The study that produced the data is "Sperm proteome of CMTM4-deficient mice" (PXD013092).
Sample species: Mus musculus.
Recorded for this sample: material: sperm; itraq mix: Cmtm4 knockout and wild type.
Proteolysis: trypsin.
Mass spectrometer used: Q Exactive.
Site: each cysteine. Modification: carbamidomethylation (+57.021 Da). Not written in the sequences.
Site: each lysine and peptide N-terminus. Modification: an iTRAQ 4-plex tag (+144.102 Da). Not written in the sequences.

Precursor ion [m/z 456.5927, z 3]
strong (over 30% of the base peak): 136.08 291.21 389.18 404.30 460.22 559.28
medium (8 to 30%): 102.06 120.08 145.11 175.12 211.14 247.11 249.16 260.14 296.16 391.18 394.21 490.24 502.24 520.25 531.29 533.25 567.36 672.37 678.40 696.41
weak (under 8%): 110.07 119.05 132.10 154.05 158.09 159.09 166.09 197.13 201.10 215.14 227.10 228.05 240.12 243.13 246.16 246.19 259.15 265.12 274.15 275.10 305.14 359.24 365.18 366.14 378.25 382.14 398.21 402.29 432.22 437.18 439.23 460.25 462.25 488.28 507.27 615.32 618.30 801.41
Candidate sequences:
1. EDAVLEYLK (99%)
Modified residues: only the fixed ones
Formula: C57[13C]6H102N12[15N]2O19
Calculated mass: 1366.7588 Da
Precursor error: -1.8 ppm
Intensity explained: 65%
Backbone bonds with an ion: 8 of 8
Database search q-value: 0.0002
Source protein: Moesin (Msn, P26041)
Organism: Mus musculus
Neutral mass: 1366.756 Da
Order taken from the database: none
Annotation:
291.21,y1
404.30,y2
567.36,y3
696.41,y4
274.15,b1
389.18,b2
460.22,b3
559.28,b4
672.37,b5
801.41,b6
678.40,y4-H2O
246.16,a1
432.22,a3
531.29,a4
215.14,internal LE-CO
243.13,internal LE
102.06,imm E
136.08,imm Y
145.11,intact tag